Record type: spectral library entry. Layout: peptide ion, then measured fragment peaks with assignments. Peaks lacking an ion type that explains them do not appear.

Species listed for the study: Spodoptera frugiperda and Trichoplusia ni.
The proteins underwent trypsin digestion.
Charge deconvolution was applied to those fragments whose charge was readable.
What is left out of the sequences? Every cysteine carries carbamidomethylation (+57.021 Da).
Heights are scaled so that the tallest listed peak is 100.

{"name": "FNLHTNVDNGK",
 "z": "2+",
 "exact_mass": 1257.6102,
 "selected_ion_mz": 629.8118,
 "x": [110.0716, 120.0809, 129.1023, 130.0864, 147.1127, 186.1235, 204.1343, 216.0979, 234.1237, 239.1139, 245.0928, 251.1505, 262.1186, 301.1509, 318.1770, 433.2037, 646.3165, 747.3624, 866.4077, 884.4222],
 "abundance": [100, 83, 78, 32, 47, 17, 40, 62, 13, 12, 14, 20, 80, 15, 37, 15, 17, 45, 54, 54],
 "ion": ["imm(H)", "imm(F)", "y1-H2O", "y1-NH3", "y1", "y2-H2O", "y2", "internal TN", "a2", "internal HT", "b2-NH3", "internal LH", "b2", "y3-NH3", "y3", "y4", "y6", "y7", "y8-H2O", "y8"]}
Certainty: high

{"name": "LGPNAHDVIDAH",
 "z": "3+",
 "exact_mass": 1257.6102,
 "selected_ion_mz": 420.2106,
 "x": [110.0714, 143.1177, 156.0765, 171.1125, 209.1032, 227.1135, 342.1398, 455.2219, 669.3180, 806.3763],
 "abundance": [96, 16, 100, 14, 17, 40, 13, 9, 9, 16],
 "ion": ["imm(H)", "a2", "y1", "b2", "y2-H2O", "y2", "y3", "y4", "y6", "y7"]}
Certainty: high